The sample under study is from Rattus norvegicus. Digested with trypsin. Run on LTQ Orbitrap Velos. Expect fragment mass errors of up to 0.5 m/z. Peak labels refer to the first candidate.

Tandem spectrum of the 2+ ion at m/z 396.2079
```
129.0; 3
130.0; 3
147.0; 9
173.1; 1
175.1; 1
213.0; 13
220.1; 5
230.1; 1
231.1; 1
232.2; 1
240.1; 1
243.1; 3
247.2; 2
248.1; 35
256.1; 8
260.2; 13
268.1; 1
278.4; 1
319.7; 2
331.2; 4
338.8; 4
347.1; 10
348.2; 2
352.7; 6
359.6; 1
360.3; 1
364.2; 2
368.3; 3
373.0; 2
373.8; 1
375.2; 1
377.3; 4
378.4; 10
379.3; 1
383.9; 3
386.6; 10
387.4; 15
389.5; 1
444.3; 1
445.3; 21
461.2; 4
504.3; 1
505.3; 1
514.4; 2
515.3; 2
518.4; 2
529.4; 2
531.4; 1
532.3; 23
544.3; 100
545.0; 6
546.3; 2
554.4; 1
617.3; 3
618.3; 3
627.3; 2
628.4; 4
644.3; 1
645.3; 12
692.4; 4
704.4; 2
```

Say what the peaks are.
129.0 y(1)-H2O, 147.0 y(1), 220.1 a(2), 243.1 y(2)-NH3, 248.1 b(2), 260.2 y(2), 331.2 y(3), 347.1 b(3), 352.7 y(6)++, 387.4 p-H2O++, 445.3 y(4), 461.2 b(4), 515.3 b(5)-NH3, 532.3 b(5), 544.3 y(5), 617.3 a(6), 627.3 b(6)-H2O, 628.4 b(6)-NH3, 645.3 b(6), 704.4 y(6)

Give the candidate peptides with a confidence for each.
SC[Carbamidomethyl]VNAIK (firm, 99%)

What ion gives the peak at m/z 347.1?
For m/z 347.1, the assignment is b(3): the first 3 residues (SCV), charge 1+.

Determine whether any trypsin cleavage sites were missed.
Count: 0.

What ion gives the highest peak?
The signal at m/z 544.3 corresponds to y(5), namely the last 5 residues (VNAIK), charge 1+.